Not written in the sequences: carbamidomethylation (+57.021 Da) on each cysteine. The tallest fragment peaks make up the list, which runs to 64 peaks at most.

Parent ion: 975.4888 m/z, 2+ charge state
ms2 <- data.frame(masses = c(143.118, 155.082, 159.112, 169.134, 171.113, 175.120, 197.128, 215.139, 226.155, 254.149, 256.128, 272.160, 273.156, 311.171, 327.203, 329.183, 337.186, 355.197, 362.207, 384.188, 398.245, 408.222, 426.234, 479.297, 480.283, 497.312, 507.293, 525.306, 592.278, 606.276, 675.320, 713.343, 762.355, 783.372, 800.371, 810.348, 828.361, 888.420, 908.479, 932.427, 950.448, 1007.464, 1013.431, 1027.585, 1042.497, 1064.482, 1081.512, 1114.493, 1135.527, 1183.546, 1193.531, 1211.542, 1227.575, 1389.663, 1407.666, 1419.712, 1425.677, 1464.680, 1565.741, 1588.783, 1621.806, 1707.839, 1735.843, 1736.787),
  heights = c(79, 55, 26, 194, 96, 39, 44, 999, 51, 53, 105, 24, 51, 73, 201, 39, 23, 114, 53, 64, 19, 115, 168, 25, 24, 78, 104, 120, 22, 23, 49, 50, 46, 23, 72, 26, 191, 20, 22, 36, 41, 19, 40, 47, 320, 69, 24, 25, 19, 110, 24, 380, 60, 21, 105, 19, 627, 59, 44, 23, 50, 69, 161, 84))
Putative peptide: AVTGPVPTGQPGHSSTGGFPV
Reliability: very high, 99%
Molecular formula: C86H132N24O28
Monoisotopic mass: 1948.9643 Da
Error: -0.6 ppm
Share of listed intensity explained: 64%
Bonds covered: 10 of 20
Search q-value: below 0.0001
Protein: Squalene/phytoene dehydrogenase (FRAAL1430, Q0RQT5)
Position in protein: 568-588
Protein's organism: Frankia alni
Measured neutral mass: 1948.963 Da
Labelled peaks: 215.139 (y2), 1425.677 (y15), 1042.497 (y11), 426.234 (b5), 1735.843 (b19), 525.306 (b6), 408.222 (b5-H2O), 355.197 (int. VTGP), 1407.666 (y15-H2O), 256.128 (int. TGP), 507.293 (b6-H2O), 171.113 (b2), 143.118 (a2), 497.312 (a6), 311.171 (b4-H2O), 1707.839 (a19), 384.188 (int. PTGQ), 1227.575 (y13), 155.082 (int. GP), 254.149 (b3-H2O), 362.207 (y3), 1621.806 (y17), 713.343 (y15 2+), 197.128 (y2-H2O), 329.183 (b4), 272.160 (b3), 1588.783 (b18), 908.479 (b10), 888.420 (y9)

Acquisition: Sampled organism(s): Frankia alni ACN14a. The enzyme used for digestion was trypsin. Data were collected on Q Exactive.